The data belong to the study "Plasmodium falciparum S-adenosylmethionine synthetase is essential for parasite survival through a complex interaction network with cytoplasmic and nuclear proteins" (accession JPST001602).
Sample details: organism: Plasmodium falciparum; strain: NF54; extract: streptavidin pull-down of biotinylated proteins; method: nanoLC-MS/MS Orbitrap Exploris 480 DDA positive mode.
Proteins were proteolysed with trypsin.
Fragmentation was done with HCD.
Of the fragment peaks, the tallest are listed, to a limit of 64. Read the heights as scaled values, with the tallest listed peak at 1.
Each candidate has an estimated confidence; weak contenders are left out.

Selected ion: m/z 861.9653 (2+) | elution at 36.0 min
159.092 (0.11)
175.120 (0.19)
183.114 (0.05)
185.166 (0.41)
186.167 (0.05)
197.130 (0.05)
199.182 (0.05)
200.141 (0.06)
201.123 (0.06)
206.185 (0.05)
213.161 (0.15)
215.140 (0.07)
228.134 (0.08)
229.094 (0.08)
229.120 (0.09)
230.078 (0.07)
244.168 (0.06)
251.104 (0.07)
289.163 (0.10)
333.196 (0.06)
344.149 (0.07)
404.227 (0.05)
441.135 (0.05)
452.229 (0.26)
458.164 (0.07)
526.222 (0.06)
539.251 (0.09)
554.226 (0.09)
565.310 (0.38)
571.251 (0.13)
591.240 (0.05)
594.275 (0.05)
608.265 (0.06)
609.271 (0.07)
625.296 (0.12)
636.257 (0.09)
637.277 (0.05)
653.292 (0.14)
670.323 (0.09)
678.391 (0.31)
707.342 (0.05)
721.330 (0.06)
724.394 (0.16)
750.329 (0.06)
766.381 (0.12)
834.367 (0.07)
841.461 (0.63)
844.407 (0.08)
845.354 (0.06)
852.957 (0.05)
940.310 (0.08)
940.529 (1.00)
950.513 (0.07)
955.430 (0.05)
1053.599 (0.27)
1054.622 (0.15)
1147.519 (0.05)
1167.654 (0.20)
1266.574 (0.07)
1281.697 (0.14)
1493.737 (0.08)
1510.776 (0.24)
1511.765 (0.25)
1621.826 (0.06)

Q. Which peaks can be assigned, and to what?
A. [(175.120, "y(1) +R"), (289.163, "y(2) +N"), (452.229, "y(3) +Y"), (565.310, "y(4) +I"), (678.391, "y(5) +I"), (841.461, "y(6) +Y"), (940.529, "y(7) +V"), (1053.599, "y(8) +I"), (1167.654, "y(9) +N"), (1281.697, "y(10) +N"), (1510.776, "y(12) +DN"), (213.161, "b(2) +LV"), (670.323, "b(6)"), (1493.737, "y(12)-NH3"), (539.251, "b(5)-NH3"), (653.292, "b(6)-NH3"), (766.381, "b(7)-NH3"), (185.166, "a(2)"), (852.957, "prec-H2O++"), (200.141, "int NI-CO"), (228.134, "int NI"), (229.094, "int NN"), (230.078, "int DN"), (458.164, "int DNNN"), (186.167, "a(2) 13C")]

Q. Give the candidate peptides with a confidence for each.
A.
1) LVDNNNIVYIIYNR: firm, 99%

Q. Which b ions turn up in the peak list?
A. b2 and b6.